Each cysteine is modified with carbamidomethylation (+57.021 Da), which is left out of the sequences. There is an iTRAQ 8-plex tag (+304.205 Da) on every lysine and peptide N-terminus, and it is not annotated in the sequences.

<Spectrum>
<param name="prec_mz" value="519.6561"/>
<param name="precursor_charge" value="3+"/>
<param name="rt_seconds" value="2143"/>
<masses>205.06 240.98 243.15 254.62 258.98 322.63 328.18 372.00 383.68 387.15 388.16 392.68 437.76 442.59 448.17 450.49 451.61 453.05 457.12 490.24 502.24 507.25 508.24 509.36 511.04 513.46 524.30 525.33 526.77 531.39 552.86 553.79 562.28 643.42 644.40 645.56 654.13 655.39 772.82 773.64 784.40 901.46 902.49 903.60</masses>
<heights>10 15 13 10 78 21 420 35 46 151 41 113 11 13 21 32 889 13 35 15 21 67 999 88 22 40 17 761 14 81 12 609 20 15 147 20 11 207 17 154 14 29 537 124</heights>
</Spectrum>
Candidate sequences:
  LIIEEFGK 0.99
Molecular formula: C59[13C]14H121N15[15N]2O19
Theoretical neutral mass: 1555.9435 Da
Precursor mass error: +1.9 ppm
Explained intensity: 90%
Bond coverage: 6 of 7
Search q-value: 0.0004
From protein: [NU+] prion formation protein 1 (NEW1, Q08972)
Position in protein: 163-170
Organism: Saccharomyces cerevisiae
Neutral mass: 1555.946 Da
Assigned peaks: {"y3++": 328.18, "y4-H2O++": 383.68, "b4++": 387.15, "y4++": 392.68, "b5++ or y1+": 451.61, "y5++": 457.12, "y2+": 508.24, "y2+ 13C": 509.36, "b2-H2O+": 513.46, "b6++": 525.33, "b2+": 531.39, "b7++": 553.79, "b3+": 644.40, "b3+ 13C": 645.56, "y3+": 655.39, "b4+": 773.64, "y4+": 784.40, "b5+": 902.49, "b5+ 13C": 903.60}

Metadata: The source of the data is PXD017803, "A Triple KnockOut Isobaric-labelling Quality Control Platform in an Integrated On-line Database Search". Species sampled: Saccharomyces cerevisiae. Digest: trypsin. Dissociation method: CID. Fragment tolerance: 0.5 m/z.